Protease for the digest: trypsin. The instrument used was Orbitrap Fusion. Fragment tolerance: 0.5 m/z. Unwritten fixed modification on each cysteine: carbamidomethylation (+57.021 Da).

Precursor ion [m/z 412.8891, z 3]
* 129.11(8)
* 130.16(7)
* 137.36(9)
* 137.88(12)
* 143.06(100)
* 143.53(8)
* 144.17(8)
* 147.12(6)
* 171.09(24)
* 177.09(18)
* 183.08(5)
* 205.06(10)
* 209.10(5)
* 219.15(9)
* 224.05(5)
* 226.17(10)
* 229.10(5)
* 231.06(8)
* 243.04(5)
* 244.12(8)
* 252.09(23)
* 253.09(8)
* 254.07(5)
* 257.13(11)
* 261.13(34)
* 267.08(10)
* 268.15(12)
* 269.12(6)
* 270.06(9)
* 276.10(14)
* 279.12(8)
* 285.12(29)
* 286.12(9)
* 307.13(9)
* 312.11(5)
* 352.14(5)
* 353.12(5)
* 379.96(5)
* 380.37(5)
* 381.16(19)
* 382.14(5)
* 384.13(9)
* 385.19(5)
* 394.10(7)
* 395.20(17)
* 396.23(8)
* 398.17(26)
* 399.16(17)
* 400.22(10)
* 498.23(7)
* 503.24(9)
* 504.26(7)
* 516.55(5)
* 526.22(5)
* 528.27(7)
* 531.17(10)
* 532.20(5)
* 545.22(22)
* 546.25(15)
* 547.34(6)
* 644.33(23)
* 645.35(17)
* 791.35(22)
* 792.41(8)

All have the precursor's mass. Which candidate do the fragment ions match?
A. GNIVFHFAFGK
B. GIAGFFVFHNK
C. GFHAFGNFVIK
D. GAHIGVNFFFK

Candidate B. The counts of b and y ions that match are 5 for A, 10 for B, 7 for C and 6 for D.

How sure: 99%
Peak labels: 147.12 -> y1; 261.13 -> y2; 398.17 -> y3; 545.22 -> y4; 644.33 -> y5; 791.35 -> y6; 498.23 -> y8^2; 171.09 -> b2; 129.11 -> y1-H2O; 244.12 -> y2-NH3; 381.16 -> y3-NH3; 528.27 -> y4-NH3; 143.06 -> a2; 382.14 -> y3-NH3 13C; 792.41 -> y6 13C